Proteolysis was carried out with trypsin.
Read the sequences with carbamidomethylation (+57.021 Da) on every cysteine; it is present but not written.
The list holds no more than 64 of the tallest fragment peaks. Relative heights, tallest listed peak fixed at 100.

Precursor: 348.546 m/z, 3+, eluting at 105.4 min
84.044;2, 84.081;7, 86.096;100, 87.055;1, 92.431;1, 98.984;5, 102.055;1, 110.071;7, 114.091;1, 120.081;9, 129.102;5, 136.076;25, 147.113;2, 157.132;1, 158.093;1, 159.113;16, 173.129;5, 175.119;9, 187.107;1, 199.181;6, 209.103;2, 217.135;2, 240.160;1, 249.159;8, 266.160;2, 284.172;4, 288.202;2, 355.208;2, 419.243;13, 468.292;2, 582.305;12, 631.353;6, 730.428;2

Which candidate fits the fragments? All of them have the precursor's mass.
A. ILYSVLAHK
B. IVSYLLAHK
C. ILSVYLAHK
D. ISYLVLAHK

Answer C: ILSVYLAHK.

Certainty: 99%
Explained peaks:
| m/z | ion |
|---|---|
| 84.081 | imm. K-NH3 |
| 86.096 | imm. L/I |
| 110.071 | imm. H |
| 129.102 | y1-H2O |
| 136.076 | imm. Y |
| 147.113 | y1 |
| 159.113 | internal-SV-CO |
| 187.107 | internal-SV |
| 199.181 | a2 |
| 209.103 | internal-AH |
| 266.160 | y2-H2O |
| 284.172 | y2 |
| 355.208 | y3 |
| 468.292 | y4 |
| 631.353 | y5 |
| 730.428 | y6 |